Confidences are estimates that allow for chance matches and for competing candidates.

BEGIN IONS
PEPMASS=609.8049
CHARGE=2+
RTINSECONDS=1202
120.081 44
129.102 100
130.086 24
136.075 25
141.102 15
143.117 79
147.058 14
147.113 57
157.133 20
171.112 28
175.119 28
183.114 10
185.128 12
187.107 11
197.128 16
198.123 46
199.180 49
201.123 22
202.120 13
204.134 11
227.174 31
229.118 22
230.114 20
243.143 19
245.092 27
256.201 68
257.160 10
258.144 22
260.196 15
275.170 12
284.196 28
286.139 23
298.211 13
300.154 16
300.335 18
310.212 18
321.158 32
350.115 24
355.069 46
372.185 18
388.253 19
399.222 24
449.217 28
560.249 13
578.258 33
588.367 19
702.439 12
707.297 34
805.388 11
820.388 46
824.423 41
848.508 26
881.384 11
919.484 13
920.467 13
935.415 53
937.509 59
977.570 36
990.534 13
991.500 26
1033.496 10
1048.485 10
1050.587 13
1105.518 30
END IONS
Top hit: LGIDLEEGAC(pam)K (75%)
What each peak is:
m/z 129.102: y1-H2O
m/z 143.117: a2
m/z 256.201: a3
m/z 147.113: y1
m/z 935.415: y8
m/z 820.388: y7
m/z 707.297: y6
m/z 578.258: y5
m/z 321.158: y2
m/z 1105.518: y10
m/z 449.217: y4
m/z 284.196: b3
m/z 171.112: b2
m/z 399.222: b4
m/z 130.086: y1-NH3
m/z 286.139: internal GID
m/z 560.249: y5-H2O
m/z 1048.485: y9

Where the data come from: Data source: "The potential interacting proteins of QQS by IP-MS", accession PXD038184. The sample material stems from Arabidopsis thaliana. The sample: material: anthers; time: flower stage 12-15; extract: immunoprecipitate. The digestion used trypsin. Recorded with HCD fragmentation (instrument: LTQ).